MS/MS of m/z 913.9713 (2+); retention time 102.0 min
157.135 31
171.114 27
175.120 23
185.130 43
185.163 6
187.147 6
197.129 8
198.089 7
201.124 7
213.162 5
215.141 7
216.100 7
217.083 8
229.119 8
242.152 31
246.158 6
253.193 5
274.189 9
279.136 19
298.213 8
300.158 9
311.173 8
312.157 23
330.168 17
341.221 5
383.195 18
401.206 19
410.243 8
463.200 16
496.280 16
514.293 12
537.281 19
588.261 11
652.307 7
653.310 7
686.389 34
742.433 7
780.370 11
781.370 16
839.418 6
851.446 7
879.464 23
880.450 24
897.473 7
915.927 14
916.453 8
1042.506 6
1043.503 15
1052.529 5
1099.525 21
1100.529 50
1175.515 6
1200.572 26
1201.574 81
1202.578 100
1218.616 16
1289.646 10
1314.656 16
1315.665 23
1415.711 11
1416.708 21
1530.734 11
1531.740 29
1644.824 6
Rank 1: IAIDTITGYVQDYQAR
Match confidence: 0.99
Other possibilities: none in contention
Modified residues: none | Elemental formula: C81H127N21O27 | Precursor error: +3.8 ppm | Protein match: Tryptophan--tRNA ligase, cytoplasmic (A0A8R1WEP8) | Position in protein: 365-380 | Observed mass: 1825.928 Da
Peak annotations: b_2 (185.13), a_2 (157.14), y_10 (1200.57), y_1 (175.12), int IDT-H2O (312.16), y_9 (1099.53), int AIDT (401.21), y_4 (537.28), int IDT (330.17), b_5-H2O (496.28), b_5 (514.29), y_6 (780.37), int AID (300.16), b_3 (298.21), y_5 (652.31), y_8 (1042.51), y_2 (246.16)

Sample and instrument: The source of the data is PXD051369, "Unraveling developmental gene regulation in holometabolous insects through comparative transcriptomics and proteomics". The origin of the sample is Bombyx mori. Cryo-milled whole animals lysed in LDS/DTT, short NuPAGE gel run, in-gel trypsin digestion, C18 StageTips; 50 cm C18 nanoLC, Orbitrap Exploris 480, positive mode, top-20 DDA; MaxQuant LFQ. The sample: material: whole animal; time: egg, freshly laid (white); stage: egg. Digestion of the proteins employed trypsin. Fragmentation was carried out by HCD, with Orbitrap Exploris 480 as the instrument.